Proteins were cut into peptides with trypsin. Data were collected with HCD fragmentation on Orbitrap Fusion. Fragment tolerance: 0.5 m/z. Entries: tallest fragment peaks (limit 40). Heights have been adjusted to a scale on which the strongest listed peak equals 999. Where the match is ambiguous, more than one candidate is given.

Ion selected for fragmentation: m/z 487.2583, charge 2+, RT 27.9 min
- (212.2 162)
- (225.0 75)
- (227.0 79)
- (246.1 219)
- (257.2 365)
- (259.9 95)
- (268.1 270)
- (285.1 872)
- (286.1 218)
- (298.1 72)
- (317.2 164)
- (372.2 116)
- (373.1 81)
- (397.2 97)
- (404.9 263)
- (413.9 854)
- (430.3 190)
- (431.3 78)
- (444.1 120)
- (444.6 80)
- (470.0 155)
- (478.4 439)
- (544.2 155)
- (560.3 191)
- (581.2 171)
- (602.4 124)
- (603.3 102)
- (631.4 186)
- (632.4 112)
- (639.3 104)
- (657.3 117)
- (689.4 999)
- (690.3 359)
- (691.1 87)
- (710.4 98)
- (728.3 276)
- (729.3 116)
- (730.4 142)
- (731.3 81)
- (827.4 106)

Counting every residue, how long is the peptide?
It has 9 residues.

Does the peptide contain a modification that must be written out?
No modifications to list.

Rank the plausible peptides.
FHSGDIAVK [95%]

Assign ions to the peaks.
689.4 [y7] | 285.1 [b2] | 413.9 [y8^2+] | 478.4 [precursor-18^2+] | 257.2 [a2] | 690.3 [y7 M+1] | 728.3 [b7] | 246.1 [y2] | 430.3 [y4] | 317.2 [y3] | 544.2 [b5] | 602.4 [y6] | 657.3 [b6] | 729.3 [b7 M+1] | 372.2 [b3] | 827.4 [b8] | 639.3 [b6-18]

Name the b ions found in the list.
b2, b3, b5, b6, b7 and b8.

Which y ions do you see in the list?
y2, y3, y4, y6, y7 and y8.

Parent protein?
Acetate/butyrate--CoA ligase AAE7, peroxisomal (AAE7, Q8VZF1), residues 434 to 442; it is shared, with other genes numbering 5.

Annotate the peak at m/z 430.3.
What appears at m/z 430.3 is y4, namely the last 4 residues (IAVK), charge 1+.